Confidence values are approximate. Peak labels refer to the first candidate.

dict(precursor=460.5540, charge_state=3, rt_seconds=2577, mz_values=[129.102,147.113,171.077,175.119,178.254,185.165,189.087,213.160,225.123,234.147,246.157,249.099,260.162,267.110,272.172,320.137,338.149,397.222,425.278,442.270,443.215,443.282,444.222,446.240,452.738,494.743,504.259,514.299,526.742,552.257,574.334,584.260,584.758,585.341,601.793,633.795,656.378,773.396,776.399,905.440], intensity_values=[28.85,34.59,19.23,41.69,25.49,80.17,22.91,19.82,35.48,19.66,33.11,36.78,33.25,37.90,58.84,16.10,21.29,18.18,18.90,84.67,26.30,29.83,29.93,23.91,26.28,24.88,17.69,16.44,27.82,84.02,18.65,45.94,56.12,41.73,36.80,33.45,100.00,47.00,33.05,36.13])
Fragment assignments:
- 175.119: y_1 +R
- 246.157: y_2 +A
- 446.240: y_4 +AE
- 574.334: y_5 +K
- 776.399: y_7 +SD
- 905.440: y_8 +E
- 526.742: y_9^2 +M[+15.9949]
- 584.260: y_10^2 +D
- 633.795: y_11^2 +V
- 213.160: b_2 +LV
- 444.222: y_8-H2O^2
- 494.743: y_9-CH4SO^2
- 552.257: y_10-CH4SO^2
- 601.793: y_11-CH4SO^2
- 185.165: a_2
- 584.758: y_10^2 M+1
Peptide matches:
1. LVDM[+15.9949]ESDKAEAR (confidence 99%)
Chemical formula: C55H94N16O23S
Monoisotopic mass: 1378.6398 Da
Mass error: +0.2 ppm
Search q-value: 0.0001
Neutral mass: 1378.640 Da

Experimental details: Recorded for this sample: organism: Saccharomyces cerevisiae. The proteins underwent trypsin digestion. The spectra were recorded with HCD fragmentation.